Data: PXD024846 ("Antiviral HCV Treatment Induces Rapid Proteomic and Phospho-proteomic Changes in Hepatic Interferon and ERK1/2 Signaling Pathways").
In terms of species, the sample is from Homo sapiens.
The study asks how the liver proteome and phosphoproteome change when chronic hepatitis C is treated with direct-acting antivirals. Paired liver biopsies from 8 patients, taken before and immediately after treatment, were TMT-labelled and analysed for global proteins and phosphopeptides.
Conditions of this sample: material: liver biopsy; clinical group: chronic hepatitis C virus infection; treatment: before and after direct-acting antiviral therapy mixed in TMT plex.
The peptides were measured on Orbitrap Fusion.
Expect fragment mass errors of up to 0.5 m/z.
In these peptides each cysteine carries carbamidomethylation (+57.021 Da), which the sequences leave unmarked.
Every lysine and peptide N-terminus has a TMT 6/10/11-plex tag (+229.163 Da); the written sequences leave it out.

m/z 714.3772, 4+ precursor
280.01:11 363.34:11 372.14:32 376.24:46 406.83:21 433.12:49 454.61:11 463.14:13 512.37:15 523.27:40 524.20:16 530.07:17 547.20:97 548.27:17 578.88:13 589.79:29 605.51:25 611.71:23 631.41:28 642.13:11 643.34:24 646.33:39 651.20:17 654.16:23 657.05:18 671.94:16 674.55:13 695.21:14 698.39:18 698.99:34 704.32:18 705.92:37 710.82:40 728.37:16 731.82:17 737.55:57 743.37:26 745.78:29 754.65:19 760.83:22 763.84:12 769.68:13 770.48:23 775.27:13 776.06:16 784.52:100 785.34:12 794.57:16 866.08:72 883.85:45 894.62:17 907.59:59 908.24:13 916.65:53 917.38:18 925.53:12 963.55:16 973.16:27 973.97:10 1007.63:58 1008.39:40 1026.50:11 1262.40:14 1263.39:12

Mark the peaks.
y1+ +K 376.24 | y2+ +G 433.12 | y3+ +N 547.20 | y4+ +V 646.33 | y5+ +P 743.37 | y5++ 372.14 | y7++ +LS[Phospho] 512.37 | b6++ 589.79 | b8++ +EI 710.82 | b9++ +F 784.52 | b10++ +Y 866.08 | b11++ +T 916.65 | b12++ +L 973.16 | y6-H3PO4++ 406.83 | y7-H3PO4+ 925.53 | y8-H3PO4+ 1026.50 | b11-H2O++ 907.59 | b13-H3PO4++ 1007.63 | y3+ iso1 548.27

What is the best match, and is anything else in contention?
DKPTYDEIFYTLS[Phospho]PVNGK, probability 98%

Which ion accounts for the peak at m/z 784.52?
The identity of the m/z 784.52 peak is b9++: the first 9 residues (DKPTYDEIF), charge 2+.